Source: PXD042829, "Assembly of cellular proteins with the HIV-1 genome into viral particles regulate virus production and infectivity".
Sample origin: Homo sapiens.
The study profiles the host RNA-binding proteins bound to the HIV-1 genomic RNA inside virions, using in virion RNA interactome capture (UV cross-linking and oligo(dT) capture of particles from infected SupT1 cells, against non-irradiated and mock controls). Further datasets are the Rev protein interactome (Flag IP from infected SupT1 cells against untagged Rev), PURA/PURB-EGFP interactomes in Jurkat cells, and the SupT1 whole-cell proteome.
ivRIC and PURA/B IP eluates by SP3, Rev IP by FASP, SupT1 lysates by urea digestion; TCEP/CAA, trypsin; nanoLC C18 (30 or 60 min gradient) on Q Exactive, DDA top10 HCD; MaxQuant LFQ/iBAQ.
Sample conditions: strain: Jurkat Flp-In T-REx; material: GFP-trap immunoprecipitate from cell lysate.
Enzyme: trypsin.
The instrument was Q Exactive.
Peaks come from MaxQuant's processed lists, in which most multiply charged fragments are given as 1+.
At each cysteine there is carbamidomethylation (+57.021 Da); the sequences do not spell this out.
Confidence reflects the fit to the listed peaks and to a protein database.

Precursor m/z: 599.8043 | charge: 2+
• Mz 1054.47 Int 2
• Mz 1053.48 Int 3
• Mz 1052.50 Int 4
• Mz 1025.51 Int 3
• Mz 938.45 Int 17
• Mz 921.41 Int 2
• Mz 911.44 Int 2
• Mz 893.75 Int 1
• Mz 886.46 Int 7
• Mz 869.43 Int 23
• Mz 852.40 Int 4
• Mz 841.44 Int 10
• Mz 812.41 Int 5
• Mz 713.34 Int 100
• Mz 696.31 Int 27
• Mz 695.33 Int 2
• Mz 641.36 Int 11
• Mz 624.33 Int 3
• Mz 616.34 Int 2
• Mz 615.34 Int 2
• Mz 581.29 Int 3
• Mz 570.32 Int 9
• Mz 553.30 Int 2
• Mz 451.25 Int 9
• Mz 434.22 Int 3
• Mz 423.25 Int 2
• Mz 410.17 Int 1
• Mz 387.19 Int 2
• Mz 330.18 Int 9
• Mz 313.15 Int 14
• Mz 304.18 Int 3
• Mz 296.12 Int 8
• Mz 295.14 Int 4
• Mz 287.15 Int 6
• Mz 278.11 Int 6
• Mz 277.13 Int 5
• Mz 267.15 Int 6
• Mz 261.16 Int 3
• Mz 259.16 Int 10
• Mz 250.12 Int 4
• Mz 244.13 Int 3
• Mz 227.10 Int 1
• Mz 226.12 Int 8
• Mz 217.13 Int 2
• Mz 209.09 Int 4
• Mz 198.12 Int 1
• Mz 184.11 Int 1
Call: RFFFDVGS[-18.0106]NK (high)
Modifications: dehydration on S8
Chemical formula: C57H79N15O14
Theoretical neutral mass: 1197.5931 Da
Protein: Transcriptional activator protein Pur-alpha (PURA, Q00577)
Taxon: Homo sapiens
Observed mass: 1197.594 Da
Order not shown by the fragments: R1-F2, F4-D5
Marked peaks: 261.16: y2; 330.18: y3; 304.18: b2; 451.25: b3; 713.34: b5; 812.41: b6; 869.43: b7; 938.45: b8; 1052.50: b9; 244.13: y2-NH3; 313.15: y3-NH3; 287.15: b2-NH3; 434.22: b3-NH3; 581.29: b4-NH3; 695.33: b5-H2O; 696.31: b5-NH3; 852.40: b7-NH3; 423.25: a3; 841.44: a7; 226.12: VGS[-18.0106] internal; 410.17: FFD internal